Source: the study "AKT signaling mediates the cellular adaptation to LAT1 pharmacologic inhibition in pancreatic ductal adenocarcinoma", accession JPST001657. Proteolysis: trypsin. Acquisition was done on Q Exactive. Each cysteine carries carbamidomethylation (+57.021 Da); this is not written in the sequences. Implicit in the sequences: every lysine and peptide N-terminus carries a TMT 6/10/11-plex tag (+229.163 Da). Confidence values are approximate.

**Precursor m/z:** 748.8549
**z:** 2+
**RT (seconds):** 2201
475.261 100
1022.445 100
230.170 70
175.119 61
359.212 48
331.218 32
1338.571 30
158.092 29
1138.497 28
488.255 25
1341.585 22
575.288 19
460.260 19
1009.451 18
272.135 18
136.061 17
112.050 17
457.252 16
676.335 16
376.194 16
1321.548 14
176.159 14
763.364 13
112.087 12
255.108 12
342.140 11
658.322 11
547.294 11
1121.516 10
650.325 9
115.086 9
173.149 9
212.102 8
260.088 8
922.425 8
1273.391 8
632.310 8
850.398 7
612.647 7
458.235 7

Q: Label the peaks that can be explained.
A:
  112.087 imm(R-NH3)
  158.092 y(1)-NH3
  175.119 y(1)
  230.170 cleaved tag
  260.088 int(SGN[+0.9840])
  272.135 y(2)-NH3
  331.218 a(1)
  359.212 b(1)
  376.194 y(3)
  457.252 y(4)-H2O
  458.235 y(4)-NH3
  460.260 a(2)
  475.261 y(4)
  488.255 b(2)
  547.294 a(3)
  575.288 b(3)
  658.322 b(4)-H2O
  676.335 b(4)
  763.364 b(5)
  850.398 b(6)
  922.425 y(9)
  1009.451 y(10)
  1022.445 b(8)
  1121.516 b(9)
  1138.497 y(11)

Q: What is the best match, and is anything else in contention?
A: EESTSSGN[+0.9840]VSNR (secure)